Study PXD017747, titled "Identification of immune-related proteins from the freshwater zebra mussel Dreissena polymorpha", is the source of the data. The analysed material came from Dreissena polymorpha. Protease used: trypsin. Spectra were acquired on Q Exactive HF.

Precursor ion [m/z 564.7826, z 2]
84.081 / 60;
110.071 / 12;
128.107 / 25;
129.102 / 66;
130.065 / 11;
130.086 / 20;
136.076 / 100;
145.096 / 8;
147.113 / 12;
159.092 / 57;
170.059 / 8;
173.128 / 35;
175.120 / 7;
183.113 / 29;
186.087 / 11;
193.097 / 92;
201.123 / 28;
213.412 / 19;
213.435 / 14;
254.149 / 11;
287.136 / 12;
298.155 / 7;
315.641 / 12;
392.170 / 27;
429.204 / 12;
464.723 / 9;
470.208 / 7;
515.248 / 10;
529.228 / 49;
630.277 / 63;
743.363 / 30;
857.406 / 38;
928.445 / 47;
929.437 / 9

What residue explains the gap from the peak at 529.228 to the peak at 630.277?
The gap equals 101.049 and corresponds to threonine (T), which has a residue mass of 101.048.

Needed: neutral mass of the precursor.
1127.551 Da; that is (m/z − 1.00728) times 2.

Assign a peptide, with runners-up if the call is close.
VTANLTHC[Carbamidomethyl]GR [almost certain, 99%]

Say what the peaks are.
mz,ion
175.120,y1 +R
392.170,y3 +C[Carbamidomethyl]G
529.228,y4 +H
630.277,y5 +T
315.641,y5^2+
743.363,y6 +L
857.406,y7 +N
429.204,y7^2+
928.445,y8 +A
464.723,y8^2+
515.248,y9^2+ +T
201.123,b2 +VT
183.113,b2-H2O
254.149,b3-H2O
173.128,a2
186.087,internal AN
287.136,internal TAN
110.071,Imm-H

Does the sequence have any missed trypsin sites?
There are none.

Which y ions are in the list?
y1, y3, y4, y5, y6, y7, y8 and y9.

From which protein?
KY-like immunoglobulin-like domain-containing protein (DPMN_098173, A0A9D4LD64), residues 52 to 61 (other genes whose proteins hold it: 1).